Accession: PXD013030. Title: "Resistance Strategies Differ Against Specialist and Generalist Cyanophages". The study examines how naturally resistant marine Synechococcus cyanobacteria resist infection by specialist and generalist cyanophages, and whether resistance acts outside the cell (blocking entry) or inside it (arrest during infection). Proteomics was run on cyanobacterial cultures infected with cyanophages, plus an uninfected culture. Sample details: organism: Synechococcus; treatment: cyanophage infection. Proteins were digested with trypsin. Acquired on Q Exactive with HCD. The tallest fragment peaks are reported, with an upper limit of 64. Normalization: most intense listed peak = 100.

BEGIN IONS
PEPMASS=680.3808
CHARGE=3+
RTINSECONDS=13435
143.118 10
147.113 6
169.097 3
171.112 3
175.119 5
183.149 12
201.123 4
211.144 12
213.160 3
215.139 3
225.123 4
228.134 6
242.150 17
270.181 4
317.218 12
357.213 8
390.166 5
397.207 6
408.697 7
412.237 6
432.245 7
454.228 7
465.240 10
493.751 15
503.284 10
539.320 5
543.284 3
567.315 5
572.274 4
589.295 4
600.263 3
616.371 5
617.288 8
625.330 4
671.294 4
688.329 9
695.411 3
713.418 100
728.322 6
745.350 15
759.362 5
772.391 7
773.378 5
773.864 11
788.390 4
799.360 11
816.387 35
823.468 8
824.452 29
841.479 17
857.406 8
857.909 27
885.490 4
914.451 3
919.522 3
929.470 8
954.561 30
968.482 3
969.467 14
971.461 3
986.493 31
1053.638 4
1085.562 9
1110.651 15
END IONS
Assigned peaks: {"y1": 147.113, "y3": 317.218, "y4": 432.245, "y5": 503.284, "y6": 616.371, "y7": 713.418, "y7++": 357.213, "y8": 841.479, "y9": 954.561, "y10": 1053.638, "y11": 1110.651, "b1": 171.112, "b2": 228.134, "b4": 454.228, "b5": 617.288, "b6": 688.329, "b7": 745.350, "b8": 816.387, "b9": 929.470, "b10": 986.493, "b11": 1085.562, "y7-H2O": 695.411, "y8-H2O": 823.468, "y8-NH3": 824.452, "y8-H2O++": 412.237, "b10-H2O": 968.482, "a1": 143.118, "a5": 589.295, "a8": 788.390, "int. PL-CO": 183.149, "int. PL": 211.144, "int. VL": 213.160, "int. LQ": 242.150, "int. LGV": 270.181, "int. PEY": 390.166, "int. PLAD": 397.207, "int. PLADGL": 567.315}
Best match: [Carbamidomethyl]-IGPEYAGALGVLQPLADGLK, 0.65; or IGPE[Carbamidomethyl]YAGALGVLQPLADGLK, 0.10
Neutral mass: 2038.121 Da